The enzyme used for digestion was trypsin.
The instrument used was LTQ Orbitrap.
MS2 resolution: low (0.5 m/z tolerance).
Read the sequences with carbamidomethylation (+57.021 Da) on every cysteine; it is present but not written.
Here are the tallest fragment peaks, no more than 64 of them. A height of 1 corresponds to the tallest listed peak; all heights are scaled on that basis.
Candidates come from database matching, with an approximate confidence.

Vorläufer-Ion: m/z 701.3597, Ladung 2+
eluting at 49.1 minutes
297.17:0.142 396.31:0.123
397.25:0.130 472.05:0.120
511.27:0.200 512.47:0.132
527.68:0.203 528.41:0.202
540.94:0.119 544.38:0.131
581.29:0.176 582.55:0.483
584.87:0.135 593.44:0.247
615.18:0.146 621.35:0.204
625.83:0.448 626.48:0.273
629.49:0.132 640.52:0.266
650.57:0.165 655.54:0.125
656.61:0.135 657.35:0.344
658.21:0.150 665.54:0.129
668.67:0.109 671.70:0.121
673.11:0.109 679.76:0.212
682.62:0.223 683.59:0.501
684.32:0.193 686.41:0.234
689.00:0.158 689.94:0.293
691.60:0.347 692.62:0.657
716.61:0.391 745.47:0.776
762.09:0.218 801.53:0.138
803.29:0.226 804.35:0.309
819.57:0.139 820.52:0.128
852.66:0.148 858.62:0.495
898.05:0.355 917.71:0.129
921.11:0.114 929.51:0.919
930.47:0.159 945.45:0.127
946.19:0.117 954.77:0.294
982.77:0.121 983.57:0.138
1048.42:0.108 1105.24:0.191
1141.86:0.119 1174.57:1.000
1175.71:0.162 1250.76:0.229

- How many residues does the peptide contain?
  Residues: 13.

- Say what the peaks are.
  1174.57 [y11] | 929.51 [y9] | 745.47 [y7] | 692.62 [prec-H2O++] | 858.62 [y8] | 582.55 [y6] | 657.35 [b6] | 511.27 [y5] | 1175.71 [y11 isotope] | 930.47 [y9 isotope] | 658.21 [b6 isotope] | 297.17 [y3] | 544.38 [b5] | 396.31 [y4]

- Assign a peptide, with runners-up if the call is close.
  VQNMALYADVSGK[Label:13C(6)] - 99%